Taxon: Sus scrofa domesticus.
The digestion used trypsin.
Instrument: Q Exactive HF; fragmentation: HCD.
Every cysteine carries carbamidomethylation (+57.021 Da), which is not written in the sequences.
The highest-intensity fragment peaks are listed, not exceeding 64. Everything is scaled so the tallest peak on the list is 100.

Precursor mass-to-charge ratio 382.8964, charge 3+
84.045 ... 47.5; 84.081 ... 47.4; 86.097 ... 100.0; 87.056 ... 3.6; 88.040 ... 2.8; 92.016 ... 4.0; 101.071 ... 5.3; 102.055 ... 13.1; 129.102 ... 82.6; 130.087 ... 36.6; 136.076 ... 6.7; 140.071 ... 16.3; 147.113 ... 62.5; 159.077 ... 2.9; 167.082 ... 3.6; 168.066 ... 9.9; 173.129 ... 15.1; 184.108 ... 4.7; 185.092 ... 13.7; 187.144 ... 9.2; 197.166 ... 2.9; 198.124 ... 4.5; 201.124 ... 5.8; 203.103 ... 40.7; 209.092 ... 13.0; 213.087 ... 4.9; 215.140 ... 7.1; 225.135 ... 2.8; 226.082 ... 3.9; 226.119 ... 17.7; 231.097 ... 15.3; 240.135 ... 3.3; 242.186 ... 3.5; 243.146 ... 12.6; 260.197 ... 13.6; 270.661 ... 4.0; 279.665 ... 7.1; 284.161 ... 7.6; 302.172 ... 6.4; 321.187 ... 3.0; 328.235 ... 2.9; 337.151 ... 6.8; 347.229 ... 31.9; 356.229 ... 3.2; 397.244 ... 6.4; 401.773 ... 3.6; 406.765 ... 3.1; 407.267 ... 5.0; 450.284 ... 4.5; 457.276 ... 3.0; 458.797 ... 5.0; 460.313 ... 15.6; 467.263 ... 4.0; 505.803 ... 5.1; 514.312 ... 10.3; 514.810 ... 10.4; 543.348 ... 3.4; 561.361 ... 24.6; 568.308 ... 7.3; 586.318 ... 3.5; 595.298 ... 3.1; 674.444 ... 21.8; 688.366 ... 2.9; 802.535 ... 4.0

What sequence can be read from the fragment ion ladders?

A neutral mass of 1145.667 Da follows from the precursor at m/z 382.8964 with charge 3+.

Stepping through the y ions from the C-terminus, beginning from water plus a proton (19.018):
y1 147.113: +128.095 = K
y2 260.197: +113.084 = L/I
y3 347.229: +87.032 = S
y4 460.313: +113.084 = L/I
y5 561.361: +101.048 = T
y6 674.444: +113.083 = L/I
y7 802.535: +128.091 = K
From: last y ion; to: whole peptide (MH+); difference: 344.14 = residues left unassigned

b series, N-terminal end first, starting from the mass of a proton (1.007):
b2 231.097: +230.090 = a gap consistent with E + T, or M + V
b? 586.318: +355.221 = residues left unassigned

From b 231.097, y 802.535 and the neutral mass: 114.05 = N

Putting the steps together: [230.090]NKLTLSLK. This is not a full sequence. Leu and Ile weigh the same, so both are written L.

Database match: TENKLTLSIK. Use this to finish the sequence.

230.090: TE, 230.090 by calculation
The whole peptide comes to 1145.666 Da, against 1145.667 measured.

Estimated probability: 99%
Peaks accounted for:
imm L/I	86.097
y1-H2O	129.102
y1	147.113
imm E-H2O	84.045
imm K-NH3	84.081
a2	203.103
y1-NH3	130.087
y3	347.229
y5	561.361
y6	674.444
y4	460.313
b2	231.097
int(LS-CO)	173.129
y2	260.197
imm E	102.055
int(NK)	243.146
y9-H2O(2+) iso1	514.810
y9-H2O(2+)	514.312
int(LT-CO)	187.144
int(TLS-H2O)	284.161
b5-H2O	568.308
int(LT)	215.140
int(TLS)	302.172
int(LS)	201.124
y8(2+)	458.797
b2-H2O	213.087
y8-NH3(2+)	450.284
y7	802.535
y7(2+)	401.773
imm N	87.056
b5	586.318
y2-H2O	242.186
y5-H2O	543.348
int(NKL)	356.229
int(NKLT)	457.276